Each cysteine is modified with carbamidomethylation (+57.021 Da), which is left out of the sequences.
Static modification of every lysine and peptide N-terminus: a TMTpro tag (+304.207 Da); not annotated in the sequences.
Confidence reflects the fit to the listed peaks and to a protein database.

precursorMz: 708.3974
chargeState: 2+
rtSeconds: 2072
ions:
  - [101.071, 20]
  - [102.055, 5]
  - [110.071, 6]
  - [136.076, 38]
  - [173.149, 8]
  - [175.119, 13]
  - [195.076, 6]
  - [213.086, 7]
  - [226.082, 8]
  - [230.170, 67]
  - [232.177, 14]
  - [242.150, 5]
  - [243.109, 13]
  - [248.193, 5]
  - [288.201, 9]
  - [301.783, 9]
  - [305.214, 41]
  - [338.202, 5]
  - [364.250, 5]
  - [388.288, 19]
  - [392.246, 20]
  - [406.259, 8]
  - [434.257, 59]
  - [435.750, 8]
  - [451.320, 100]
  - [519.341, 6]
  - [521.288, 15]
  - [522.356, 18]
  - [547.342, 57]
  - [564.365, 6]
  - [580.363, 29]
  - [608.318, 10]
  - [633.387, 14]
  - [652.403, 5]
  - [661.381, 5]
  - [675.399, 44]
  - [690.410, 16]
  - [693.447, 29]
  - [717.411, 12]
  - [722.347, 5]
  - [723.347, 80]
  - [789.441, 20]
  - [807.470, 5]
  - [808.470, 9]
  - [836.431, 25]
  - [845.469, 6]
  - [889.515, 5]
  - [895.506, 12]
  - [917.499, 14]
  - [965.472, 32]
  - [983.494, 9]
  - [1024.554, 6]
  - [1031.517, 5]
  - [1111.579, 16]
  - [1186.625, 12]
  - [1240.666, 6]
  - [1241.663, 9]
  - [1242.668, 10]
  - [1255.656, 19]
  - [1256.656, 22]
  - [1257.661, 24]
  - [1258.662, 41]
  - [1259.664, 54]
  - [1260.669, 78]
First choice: SESDIEK
Reliability: secure, 99%
PTMs: only the fixed ones
Molecular formula: C48[13C]14H104N10[15N]4O22
Calculated mass: 1414.7801 Da
Error: +0.1 ppm
Share of listed intensity explained: 33%
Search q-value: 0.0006
Measured neutral mass: 1414.780 Da
Residues whose order the peaks leave open: none
Fragment ions: immonium E 102.06; tag ion 305.21; a1 364.25; b1 392.25; y1 451.32; b2 521.29; y2 580.36; b3 608.32; y3 693.45; b4 723.35; y4 808.47; b5 836.43; y5 895.51; b6 965.47; y6 1024.55

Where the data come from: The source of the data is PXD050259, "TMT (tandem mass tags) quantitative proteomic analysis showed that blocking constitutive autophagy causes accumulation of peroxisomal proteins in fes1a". Source species: Arabidopsis thaliana. Recorded for this sample: material: seedlings; medium: MS solid medium. Protease: trypsin. Data were collected with HCD fragmentation on Q Exactive HF.